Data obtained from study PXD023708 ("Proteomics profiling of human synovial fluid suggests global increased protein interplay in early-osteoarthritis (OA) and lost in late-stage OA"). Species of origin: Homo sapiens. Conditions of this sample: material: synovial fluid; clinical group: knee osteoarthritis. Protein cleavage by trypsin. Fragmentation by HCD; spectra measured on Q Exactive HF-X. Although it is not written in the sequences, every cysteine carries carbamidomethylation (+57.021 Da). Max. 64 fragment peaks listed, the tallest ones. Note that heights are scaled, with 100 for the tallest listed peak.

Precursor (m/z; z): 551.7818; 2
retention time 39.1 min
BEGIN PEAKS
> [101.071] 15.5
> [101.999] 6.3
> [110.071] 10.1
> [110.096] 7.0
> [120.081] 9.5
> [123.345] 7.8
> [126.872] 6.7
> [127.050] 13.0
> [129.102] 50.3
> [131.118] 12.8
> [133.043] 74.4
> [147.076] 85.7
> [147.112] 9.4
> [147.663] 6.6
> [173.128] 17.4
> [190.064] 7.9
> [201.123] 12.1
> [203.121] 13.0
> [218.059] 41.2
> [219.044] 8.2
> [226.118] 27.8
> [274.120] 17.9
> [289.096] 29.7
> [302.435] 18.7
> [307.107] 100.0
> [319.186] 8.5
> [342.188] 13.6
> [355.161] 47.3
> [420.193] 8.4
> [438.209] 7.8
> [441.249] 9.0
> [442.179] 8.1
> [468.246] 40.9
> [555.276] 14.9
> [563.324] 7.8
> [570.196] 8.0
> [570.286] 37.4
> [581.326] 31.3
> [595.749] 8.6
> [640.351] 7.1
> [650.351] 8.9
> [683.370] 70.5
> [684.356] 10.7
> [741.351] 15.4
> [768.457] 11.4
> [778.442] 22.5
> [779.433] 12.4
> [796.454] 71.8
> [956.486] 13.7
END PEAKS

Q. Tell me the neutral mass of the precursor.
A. A neutral mass of 1101.549 Da follows from (m/z − 1.00728) × 2.

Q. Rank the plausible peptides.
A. KSPQELLCGA
Match confidence: 0.99
Also possible: none

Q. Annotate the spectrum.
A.
147.076  y2 +GA
307.107  y3 +C
420.193  y4 +L
441.249  b4
570.286  b5 +E
683.370  b6 +L
342.188  b6^2+
796.454  b7 +L
956.486  b8 +C
289.096  y3-H2O
778.442  b7-H2O
779.433  b7-NH3
768.457  a7
190.064  internal CG-CO
218.059  internal CG
226.118  internal PQ
274.120  internal LC
355.161  internal PQE
468.246  internal PQEL
581.326  internal PQELL
101.071  immonium Q
133.043  immonium C(cam)

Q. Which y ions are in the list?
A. y2, y3 and y4.

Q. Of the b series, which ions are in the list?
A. b4, b5, b6, b7 and b8.

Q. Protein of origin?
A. Prothrombin (F2, P00734), residues 384 to 393; it is shared, with other genes numbering 1.

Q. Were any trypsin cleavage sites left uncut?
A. 1 left uncut: after K1.